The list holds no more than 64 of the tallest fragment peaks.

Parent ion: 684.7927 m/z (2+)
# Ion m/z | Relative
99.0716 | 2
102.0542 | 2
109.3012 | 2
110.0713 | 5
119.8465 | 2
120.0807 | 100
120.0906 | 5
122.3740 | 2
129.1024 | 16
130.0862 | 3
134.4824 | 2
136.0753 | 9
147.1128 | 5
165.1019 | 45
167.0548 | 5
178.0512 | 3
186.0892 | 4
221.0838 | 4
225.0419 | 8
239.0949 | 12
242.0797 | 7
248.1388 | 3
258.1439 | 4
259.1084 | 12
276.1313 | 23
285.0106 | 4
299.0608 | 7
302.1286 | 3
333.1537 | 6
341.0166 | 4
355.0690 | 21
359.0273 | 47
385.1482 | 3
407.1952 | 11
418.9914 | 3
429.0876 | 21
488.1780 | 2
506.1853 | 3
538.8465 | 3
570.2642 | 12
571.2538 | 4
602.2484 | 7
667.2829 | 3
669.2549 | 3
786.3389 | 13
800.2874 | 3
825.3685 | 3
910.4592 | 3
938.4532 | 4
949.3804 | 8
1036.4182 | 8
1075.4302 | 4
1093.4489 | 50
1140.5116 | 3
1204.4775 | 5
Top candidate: FQGSYSEYMEK [secure, 99%]
PTMs: none
Theoretical neutral mass: 1367.5704 Da
Bonds covered: 8 of 10
From protein: ABC protein involved in RecA-independent precise excision of transposons (BATR1942_01285, A0ABN3Z5H3)
Protein positions: 519-529
Protein's organism: Bacillus atrophaeus
Neutral mass: 1367.571 Da
Residues the ladder does not order: F1-Q2, S6-E7
Peak labels: 147.1128 y1, 407.1952 y3, 570.2642 y4, 786.3389 y6, 949.3804 y7, 1036.4182 y8, 276.1313 b2, 333.1537 b3, 1093.4489 b9, 129.1024 y1-H2O, 130.0862 y1-NH3, 258.1439 y2-H2O, 602.2484 y10-H2O^2, 259.1084 b2-NH3, 1075.4302 b9-H2O, 1204.4775 b10-H2O, 248.1388 a2, 102.0542 immonium E, 120.0807 immonium F, 136.0753 immonium Y

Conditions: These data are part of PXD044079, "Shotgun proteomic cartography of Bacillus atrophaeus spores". Source species: Bacillus atrophaeus ATCC 9372. Experimental condition: strain: ATCC 9372; material: spores; extract: SDS-PAGE single band, trypsin digest. enzyme=trypsin. Mass spectrometer used: Q Exactive HF.